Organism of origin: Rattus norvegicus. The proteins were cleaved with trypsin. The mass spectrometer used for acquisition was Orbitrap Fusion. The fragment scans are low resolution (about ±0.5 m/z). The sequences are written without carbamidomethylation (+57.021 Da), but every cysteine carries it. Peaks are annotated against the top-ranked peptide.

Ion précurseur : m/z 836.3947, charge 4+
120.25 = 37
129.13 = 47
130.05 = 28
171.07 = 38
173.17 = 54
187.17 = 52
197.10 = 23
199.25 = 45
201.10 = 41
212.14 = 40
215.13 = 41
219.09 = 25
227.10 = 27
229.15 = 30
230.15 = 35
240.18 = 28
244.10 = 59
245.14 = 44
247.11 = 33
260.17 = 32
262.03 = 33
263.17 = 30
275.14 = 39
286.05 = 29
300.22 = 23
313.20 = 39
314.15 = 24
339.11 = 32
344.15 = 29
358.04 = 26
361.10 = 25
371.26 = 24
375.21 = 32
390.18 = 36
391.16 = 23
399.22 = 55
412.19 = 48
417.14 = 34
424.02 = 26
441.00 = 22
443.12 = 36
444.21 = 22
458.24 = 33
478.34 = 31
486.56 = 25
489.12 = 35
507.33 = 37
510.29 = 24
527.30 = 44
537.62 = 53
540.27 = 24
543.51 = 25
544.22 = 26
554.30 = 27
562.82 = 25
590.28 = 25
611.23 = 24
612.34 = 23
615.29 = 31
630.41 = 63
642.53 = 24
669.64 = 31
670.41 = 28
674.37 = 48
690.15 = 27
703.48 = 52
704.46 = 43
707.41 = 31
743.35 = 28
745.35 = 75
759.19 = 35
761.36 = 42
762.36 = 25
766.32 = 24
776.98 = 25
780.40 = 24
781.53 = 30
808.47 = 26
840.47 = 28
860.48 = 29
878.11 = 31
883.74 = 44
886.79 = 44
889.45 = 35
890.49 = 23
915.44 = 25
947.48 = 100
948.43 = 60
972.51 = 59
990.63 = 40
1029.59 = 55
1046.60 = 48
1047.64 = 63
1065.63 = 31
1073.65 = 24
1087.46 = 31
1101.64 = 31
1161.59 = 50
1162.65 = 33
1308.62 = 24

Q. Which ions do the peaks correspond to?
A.
120.25 → immonium F
212.14 → b2-H2O
230.15 → b2
262.03 → y2
399.22 → y3
458.24 → b4
510.29 → y4-NH3
527.30 → y4
630.41 → b6
674.37 → y5
743.35 → b7-H2O
745.35 → y6
761.36 → b7
762.36 → b7 isotope
776.98 → y13++
860.48 → y7
889.45 → b8
890.49 → b8 isotope
947.48 → y8
948.43 → y8 isotope
972.51 → b9-H2O
1046.60 → y9
1161.59 → y10
1162.65 → y10 isotope
1308.62 → y11

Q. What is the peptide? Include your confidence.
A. KTLDATMQTLQDMLTVEDFDVSDAFQHSR 99%

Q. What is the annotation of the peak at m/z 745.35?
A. The peak at m/z 745.35 belongs to y6, i.e. the last 6 residues (AFQHSR), charge 1+.

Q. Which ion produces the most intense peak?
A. That peak, m/z 947.48, is y8: the last 8 residues (SDAFQHSR), charge 1+.

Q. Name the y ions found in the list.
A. y2, y3, y4, y5, y6, y7, y8, y9, y10, y11 and y13.

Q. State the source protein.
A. SLIT-ROBO Rho GTPase activating protein 3 (Srgap3, A0A8I6GHT9), residues 378 to 406.